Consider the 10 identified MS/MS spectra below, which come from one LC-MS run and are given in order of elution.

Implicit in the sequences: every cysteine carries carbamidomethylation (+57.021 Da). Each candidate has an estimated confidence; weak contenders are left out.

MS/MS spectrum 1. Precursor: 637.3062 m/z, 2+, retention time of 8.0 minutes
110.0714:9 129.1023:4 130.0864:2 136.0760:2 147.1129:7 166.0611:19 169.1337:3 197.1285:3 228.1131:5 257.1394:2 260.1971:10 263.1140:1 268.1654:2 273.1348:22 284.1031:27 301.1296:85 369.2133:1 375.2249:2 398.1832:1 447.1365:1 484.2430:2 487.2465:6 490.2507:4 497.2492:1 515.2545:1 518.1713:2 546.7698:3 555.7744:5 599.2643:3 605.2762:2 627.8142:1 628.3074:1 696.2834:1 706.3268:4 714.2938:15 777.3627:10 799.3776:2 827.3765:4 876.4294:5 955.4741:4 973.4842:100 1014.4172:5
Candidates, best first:
  YHPVATDDDIK | confident
Annotation: 110.07 [Imm-H], 129.10 [y1-H2O], 130.09 [y1-NH3], 136.08 [Imm-Y], 147.11 [y1], 169.13 [int(PV-CO)], 197.13 [int(PV)], 260.20 [y2], 268.17 [int(PVA)], 273.13 [a2], 301.13 [b2], 369.21 [int(PVAT)], 375.22 [y3], 398.18 [b3], 447.14 [int(TDDD)], 484.24 [int(PVATD)], 487.25 [y9 2+], 490.25 [y4], 497.25 [b4], 546.77 [y10-H2O 2+], 555.77 [y10 2+], 599.26 [int(PVATDD)], 605.28 [y5], 628.31 [parent-H2O 2+], 706.33 [y6], 777.36 [y7], 876.43 [y8], 955.47 [y9-H2O], 973.48 [y9], 1014.42 [b9]

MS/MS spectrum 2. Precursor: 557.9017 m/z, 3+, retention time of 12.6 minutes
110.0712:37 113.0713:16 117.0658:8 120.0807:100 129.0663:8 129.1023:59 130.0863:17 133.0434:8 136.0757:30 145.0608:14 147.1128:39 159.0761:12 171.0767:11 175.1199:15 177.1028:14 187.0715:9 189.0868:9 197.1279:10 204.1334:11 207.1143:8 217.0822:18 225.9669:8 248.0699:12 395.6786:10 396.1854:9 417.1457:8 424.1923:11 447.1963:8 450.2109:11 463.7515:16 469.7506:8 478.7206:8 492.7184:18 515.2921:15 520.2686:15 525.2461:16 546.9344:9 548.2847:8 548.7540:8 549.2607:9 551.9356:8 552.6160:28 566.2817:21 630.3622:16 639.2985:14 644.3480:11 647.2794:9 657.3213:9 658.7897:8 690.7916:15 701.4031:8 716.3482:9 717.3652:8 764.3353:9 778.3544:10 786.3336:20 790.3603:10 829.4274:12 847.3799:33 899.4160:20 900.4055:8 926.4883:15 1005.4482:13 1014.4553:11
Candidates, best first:
  SGFSCQSAGPDM[+15.9949]FHK | confident
Annotation: 110.07 [Imm-H], 117.07 [a2], 120.08 [Imm-F], 129.10 [y1-H2O], 130.09 [y1-NH3], 133.04 [Imm-C(cam)], 145.06 [b2], 147.11 [y1], 395.68 [y6 2+], 417.15 [int(GPDM[+15.9949])], 424.19 [y7 2+], 647.28 [y11 2+], 658.79 [y12-CH4SO 2+], 690.79 [y12 2+], 764.34 [y13 2+], 790.36 [y6], 847.38 [y7], 900.41 [y8-H2O], 1005.45 [y9]

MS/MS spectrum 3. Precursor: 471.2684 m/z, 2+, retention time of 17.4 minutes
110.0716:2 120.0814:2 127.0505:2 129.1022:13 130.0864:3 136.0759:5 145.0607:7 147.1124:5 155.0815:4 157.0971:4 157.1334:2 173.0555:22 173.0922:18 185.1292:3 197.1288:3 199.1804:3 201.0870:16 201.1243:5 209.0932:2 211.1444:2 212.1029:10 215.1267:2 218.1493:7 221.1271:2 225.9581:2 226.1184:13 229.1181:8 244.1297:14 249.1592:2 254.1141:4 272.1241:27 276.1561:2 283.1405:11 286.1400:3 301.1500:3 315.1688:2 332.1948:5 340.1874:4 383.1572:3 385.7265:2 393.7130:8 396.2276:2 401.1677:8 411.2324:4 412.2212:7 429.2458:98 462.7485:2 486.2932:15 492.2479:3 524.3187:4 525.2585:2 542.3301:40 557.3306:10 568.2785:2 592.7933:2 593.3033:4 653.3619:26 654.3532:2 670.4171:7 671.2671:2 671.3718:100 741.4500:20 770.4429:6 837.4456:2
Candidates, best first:
  AEALAPIEK | confident
Annotation: 129.10 [y1-H2O], 130.09 [y1-NH3], 147.11 [y1], 173.09 [a2], 201.09 [b2], 244.13 [a3], 254.11 [b3-H2O], 272.12 [b3], 276.16 [y2], 340.19 [int(PIE)], 486.29 [y4], 557.33 [y5], 670.42 [y6], 741.45 [y7]
Apparently also in the isolation window: DGVELPNAK [z=2] - 173.06 [b2], 218.15 [y2], 332.19 [y3], 401.17 [b4], 429.25 [y4], 542.33 [y5], 671.37 [y6], 770.44 [y7]

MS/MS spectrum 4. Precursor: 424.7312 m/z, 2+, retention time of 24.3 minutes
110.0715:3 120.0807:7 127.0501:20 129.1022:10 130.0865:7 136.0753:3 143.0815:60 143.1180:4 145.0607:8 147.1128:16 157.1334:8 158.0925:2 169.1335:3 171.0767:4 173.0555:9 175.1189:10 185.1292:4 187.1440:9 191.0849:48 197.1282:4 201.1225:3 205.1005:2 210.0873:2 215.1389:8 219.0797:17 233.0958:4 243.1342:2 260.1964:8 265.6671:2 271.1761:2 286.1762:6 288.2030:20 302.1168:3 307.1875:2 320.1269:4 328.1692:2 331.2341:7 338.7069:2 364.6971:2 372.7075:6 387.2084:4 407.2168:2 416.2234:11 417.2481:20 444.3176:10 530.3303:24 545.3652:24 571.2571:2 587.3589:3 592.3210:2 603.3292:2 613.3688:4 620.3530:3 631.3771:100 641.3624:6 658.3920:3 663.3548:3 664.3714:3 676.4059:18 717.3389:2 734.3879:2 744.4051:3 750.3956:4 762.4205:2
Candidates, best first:
  GDMTLAIK | confident
Annotation: 129.10 [y1-H2O], 130.09 [y1-NH3], 145.06 [a2], 147.11 [y1], 173.06 [b2], 260.20 [y2], 286.18 [int(TLA)], 331.23 [y3], 338.71 [y6 2+], 444.32 [y4], 545.37 [y5], 571.26 [b6-H2O], 658.39 [y6-H2O], 676.41 [y6]
Apparently also in the isolation window: SMTIEIR [z=2] - 175.12 [y1], 219.08 [b2], 288.20 [y2], 320.13 [b3], 417.25 [y3], 530.33 [y4], 631.38 [y5], 762.42 [y6]

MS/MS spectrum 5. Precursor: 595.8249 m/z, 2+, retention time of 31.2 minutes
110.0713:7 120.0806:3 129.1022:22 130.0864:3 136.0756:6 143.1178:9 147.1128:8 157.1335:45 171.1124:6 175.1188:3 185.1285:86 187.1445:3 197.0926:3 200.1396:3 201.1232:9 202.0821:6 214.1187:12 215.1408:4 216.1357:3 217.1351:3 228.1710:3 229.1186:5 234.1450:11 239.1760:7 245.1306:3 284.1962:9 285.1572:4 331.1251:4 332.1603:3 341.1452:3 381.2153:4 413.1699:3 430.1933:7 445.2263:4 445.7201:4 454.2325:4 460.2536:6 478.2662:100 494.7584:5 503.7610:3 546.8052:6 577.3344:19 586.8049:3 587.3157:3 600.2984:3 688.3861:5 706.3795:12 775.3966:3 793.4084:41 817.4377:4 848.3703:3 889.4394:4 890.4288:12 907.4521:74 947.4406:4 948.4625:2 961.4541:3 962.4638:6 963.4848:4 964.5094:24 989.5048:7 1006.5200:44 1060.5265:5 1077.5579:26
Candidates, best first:
  IAVNSEVPFSK | confident
Annotation: 120.08 [Imm-F], 129.10 [y1-H2O], 130.09 [y1-NH3], 143.12 [int(AV-CO)], 147.11 [y1], 157.13 [a2], 171.11 [int(AV)], 185.13 [b2], 201.12 [int(EV-CO)], 202.08 [int(NS)], 214.12 [int(VN)], 216.14 [y2-H2O], 217.14 [int(PF-CO)], 229.12 [int(EV)], 234.15 [y2], 245.13 [int(PF)], 284.20 [b3], 285.16 [int(AVN)], 331.13 [int(NSE)], 332.16 [int(PFS)], 381.22 [y3], 430.19 [int(VNSE)], 445.23 [y8-H2O 2+], 445.72 [y8-NH3 2+], 454.23 [y8 2+], 460.25 [y4-H2O], 478.27 [y4], 494.76 [y9-H2O 2+], 503.76 [y9 2+], 577.33 [y5], 587.32 [parent-NH3 2+], 706.38 [y6], 775.40 [y7-H2O], 793.41 [y7], 889.44 [y8-H2O], 890.43 [y8-NH3], 907.45 [y8], 1006.52 [y9], 1060.53 [y10-NH3], 1077.56 [y10]

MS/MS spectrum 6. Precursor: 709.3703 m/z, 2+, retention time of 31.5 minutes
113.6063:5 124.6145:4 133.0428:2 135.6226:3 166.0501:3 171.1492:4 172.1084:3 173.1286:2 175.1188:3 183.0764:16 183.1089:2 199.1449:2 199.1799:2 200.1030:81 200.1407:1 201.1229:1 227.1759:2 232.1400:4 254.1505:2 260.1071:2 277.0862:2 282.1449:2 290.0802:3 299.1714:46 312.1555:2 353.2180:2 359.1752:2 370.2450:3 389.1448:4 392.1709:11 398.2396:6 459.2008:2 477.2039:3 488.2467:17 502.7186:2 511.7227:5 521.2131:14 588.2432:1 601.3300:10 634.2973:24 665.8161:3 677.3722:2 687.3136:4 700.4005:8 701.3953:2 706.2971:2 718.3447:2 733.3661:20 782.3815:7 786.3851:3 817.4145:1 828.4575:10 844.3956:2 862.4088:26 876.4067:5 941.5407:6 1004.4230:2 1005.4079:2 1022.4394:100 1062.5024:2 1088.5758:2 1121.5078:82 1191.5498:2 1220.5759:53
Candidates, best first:
  VTEM[+15.9949]LQVLPSER | fairly confident
Annotation: 173.13 [a2], 175.12 [y1], 201.12 [b2], 312.16 [b3-H2O], 477.20 [b4], 488.25 [y4], 601.33 [y5], 677.37 [parent-CH4SO 2+], 700.40 [y6], 718.34 [b6], 817.41 [b7], 828.46 [y7], 941.54 [y8], 1088.58 [y9]
Apparently also in the isolation window: AQVVCEVLECGR [z=2] - 200.10 [b2], 232.14 [y2], 299.17 [b3], 392.17 [y3], 398.24 [b4], 521.21 [y4], 634.30 [y5], 687.31 [b6], 733.37 [y6], 786.39 [b7], 862.41 [y7], 1022.44 [y8], 1121.51 [y9], 1220.58 [y10]

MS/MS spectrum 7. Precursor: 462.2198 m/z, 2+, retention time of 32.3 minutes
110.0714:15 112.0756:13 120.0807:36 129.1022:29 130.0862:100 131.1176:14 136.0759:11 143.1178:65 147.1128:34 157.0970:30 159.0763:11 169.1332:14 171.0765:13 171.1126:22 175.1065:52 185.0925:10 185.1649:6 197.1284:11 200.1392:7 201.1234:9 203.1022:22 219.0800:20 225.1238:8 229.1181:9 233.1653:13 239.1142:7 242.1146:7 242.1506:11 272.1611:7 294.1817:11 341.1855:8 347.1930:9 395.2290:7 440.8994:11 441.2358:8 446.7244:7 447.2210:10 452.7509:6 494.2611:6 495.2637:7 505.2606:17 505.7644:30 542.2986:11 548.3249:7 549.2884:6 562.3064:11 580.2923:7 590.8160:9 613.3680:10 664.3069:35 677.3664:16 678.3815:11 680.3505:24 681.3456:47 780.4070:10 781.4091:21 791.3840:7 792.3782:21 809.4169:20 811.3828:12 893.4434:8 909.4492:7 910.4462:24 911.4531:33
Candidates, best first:
  DMEM[+15.9949]LLR | fairly confident
Annotation: 219.08 [a2], 548.32 [y4], 613.37 [y5-CH4SO], 677.37 [y5], 791.38 [y6-NH3]
Apparently also in the isolation window: TTGIVETHFTFK [z=3] - 147.11 [y1], 203.10 [b2], 294.18 [y2], 395.23 [y3], 542.30 [y4], 780.41 [y6], 909.45 [y7]

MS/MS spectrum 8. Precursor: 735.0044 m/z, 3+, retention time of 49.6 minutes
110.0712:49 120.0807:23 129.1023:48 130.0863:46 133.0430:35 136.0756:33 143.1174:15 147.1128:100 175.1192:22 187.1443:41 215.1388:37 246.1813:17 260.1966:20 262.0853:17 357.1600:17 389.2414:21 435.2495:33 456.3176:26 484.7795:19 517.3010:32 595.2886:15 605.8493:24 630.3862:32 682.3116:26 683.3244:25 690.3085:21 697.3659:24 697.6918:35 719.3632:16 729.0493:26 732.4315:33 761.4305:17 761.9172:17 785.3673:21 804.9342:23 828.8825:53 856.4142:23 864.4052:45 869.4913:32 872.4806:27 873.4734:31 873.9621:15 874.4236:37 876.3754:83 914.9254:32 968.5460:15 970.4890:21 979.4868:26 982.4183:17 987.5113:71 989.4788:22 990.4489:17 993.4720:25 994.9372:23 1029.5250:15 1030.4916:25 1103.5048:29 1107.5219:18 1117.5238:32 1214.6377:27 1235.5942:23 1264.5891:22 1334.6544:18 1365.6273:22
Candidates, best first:
  LTCTASGFTFSSSHMNWIR | confident
Annotation: 110.07 [Imm-H], 120.08 [Imm-F], 133.04 [Imm-C(cam)], 175.12 [y1], 187.14 [a2], 215.14 [b2], 357.16 [b3-H2O], 683.32 [y11 2+], 719.36 [y5], 785.37 [y13 2+], 828.88 [y14 2+], 856.41 [y6], 864.41 [y15 2+], 914.93 [y16 2+], 994.94 [y17 2+], 1030.49 [y8], 1117.52 [y9], 1264.59 [y10], 1365.63 [y11]
Apparently also in the isolation window: APQETYADIGGLDNQIQEIK [z=3] - 147.11 [y1], 260.20 [y2], 389.24 [y3], 517.30 [y4], 630.39 [y5], 690.31 [b6], 872.48 [y7], 876.38 [b8], 987.51 [y8], 1103.50 [b11], 1214.64 [y11]

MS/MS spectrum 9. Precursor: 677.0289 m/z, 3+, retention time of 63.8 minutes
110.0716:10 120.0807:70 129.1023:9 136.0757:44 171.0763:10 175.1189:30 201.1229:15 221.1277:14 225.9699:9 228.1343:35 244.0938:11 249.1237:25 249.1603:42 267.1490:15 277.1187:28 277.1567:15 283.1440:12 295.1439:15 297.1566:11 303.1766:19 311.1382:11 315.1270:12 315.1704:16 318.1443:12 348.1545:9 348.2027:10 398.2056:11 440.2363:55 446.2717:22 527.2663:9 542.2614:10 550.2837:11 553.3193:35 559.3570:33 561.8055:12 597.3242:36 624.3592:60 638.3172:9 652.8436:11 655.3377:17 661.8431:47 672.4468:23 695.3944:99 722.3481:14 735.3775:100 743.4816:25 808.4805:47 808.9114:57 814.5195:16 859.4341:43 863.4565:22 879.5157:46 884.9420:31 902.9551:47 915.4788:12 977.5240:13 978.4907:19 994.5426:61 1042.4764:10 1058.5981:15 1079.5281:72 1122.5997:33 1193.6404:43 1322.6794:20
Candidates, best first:
  QVNEALSTQDEAALLSALR | fairly confident
Annotation: 175.12 [y1], 228.13 [b2], 446.27 [y4], 542.26 [b5], 559.36 [y5], 638.32 [b6-NH3], 655.34 [b6], 672.45 [y6], 743.48 [y7], 814.52 [y8], 1058.60 [y10]
Apparently also in the isolation window: GGLSTFFEAQDALAAIHQR [z=3] - 303.18 [y2], 440.24 [y3], 553.32 [y4], 624.36 [y5], 695.39 [y6], 808.48 [y7], 879.52 [y8], 994.54 [y9], 1122.60 [y10], 1193.64 [y11], 1322.68 [y12]

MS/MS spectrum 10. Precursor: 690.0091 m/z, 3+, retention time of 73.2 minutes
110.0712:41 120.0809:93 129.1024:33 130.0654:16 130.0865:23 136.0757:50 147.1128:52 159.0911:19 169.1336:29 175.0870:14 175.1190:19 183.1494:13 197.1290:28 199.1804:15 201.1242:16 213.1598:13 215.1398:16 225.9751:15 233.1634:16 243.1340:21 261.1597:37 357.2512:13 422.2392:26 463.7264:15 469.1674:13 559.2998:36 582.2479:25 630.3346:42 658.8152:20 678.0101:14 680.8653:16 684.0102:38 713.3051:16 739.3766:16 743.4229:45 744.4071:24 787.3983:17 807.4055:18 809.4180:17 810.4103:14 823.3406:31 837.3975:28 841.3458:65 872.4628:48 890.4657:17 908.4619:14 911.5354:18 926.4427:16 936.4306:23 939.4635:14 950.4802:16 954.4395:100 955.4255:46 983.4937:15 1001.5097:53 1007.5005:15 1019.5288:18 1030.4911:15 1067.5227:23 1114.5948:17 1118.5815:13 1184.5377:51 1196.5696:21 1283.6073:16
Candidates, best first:
  ESDHIMAGILEEIAHFQK | confident
Annotation: 110.07 [Imm-H], 120.08 [Imm-F], 129.10 [y1-H2O], 130.09 [y1-NH3], 147.11 [y1], 215.14 [int(LE-CO)], 243.13 [int(LE)], 422.24 [y3], 469.17 [b4], 559.30 [y4], 582.25 [b5], 630.33 [y5], 684.01 [parent-H2O 3+], 713.31 [b6], 743.42 [y6], 823.34 [b8-H2O], 841.35 [b8], 872.46 [y7], 926.44 [a9], 936.43 [b9-H2O], 954.44 [b9], 983.49 [y8-H2O], 1001.51 [y8], 1067.52 [b10], 1114.59 [y9], 1196.57 [b11]

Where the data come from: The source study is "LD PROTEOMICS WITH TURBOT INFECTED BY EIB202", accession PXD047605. Taxonomy: Scophthalmus maximus. Liver homogenised in sucrose buffer, lipid droplets purified by ultracentrifugation and washing, proteins extracted; 4D label-free LC-MS/MS on Q Exactive HF. Sample details: material: liver lipid droplets; time: 48 hours post-injection; treatment: PBS injection (control). The proteins were cleaved with trypsin. Setup: Q Exactive HF, HCD.